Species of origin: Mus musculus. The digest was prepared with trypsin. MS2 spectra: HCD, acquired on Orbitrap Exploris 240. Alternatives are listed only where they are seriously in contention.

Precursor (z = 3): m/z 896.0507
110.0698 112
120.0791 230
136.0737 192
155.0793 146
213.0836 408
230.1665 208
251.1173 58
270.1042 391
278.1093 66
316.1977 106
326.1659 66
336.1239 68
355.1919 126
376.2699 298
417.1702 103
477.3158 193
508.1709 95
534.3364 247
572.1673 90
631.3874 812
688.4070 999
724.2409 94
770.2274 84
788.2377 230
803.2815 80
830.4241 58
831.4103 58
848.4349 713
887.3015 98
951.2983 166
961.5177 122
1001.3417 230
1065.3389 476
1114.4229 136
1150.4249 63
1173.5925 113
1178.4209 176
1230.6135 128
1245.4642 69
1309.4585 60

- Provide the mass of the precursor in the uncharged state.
  The expression (m/z − 1.00728) × 3 evaluates to 2685.130 Da.

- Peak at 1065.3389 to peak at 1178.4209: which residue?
  Difference 113.0820, in line with leucine or isoleucine (L/I) (residue mass 113.0841).

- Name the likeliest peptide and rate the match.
  DM(+15.99)HGDSEYNIMFGPDIC(+57.02)GPGTK(+229.16), probability 0.98

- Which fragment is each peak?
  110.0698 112 immonium H
120.0791 230 immonium F
136.0737 192 immonium Y
155.0793 146 int. GP
213.0836 408 int. PD
230.1665 208 tag ion
251.1173 58 ?
270.1042 391 int. GPD
278.1093 66 int. YN
316.1977 106 y4++
326.1659 66 int. PDI
336.1239 68 b3-CH4SO
355.1919 126 ?
376.2699 298 y1
417.1702 103 int. FGPD
477.3158 193 y2
508.1709 95 b5-CH4SO
534.3364 247 y3
572.1673 90 b5
631.3874 812 y4
688.4070 999 y5
724.2409 94 b7-CH4SO
770.2274 84 b7-H2O
788.2377 230 b7
803.2815 80 ?
830.4241 58 y6-H2O
831.4103 58 y6-NH3
848.4349 713 y6
887.3015 98 b8-CH4SO
951.2983 166 b8
961.5177 122 y7
1001.3417 230 b9-CH4SO
1065.3389 476 b9
1114.4229 136 b10-CH4SO
1150.4249 63 a10
1173.5925 113 y9
1178.4209 176 b10
1230.6135 128 y10
1245.4642 69 b11-CH4SO
1309.4585 60 b11

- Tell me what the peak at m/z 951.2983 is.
  Assignment for m/z 951.2983: b8, i.e. the first 8 residues (DMHGDSEY), charge 1+.

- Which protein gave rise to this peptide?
  Calreticulin (Calr, P14211), residues 121 to 142.

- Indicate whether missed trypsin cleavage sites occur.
  No site was missed.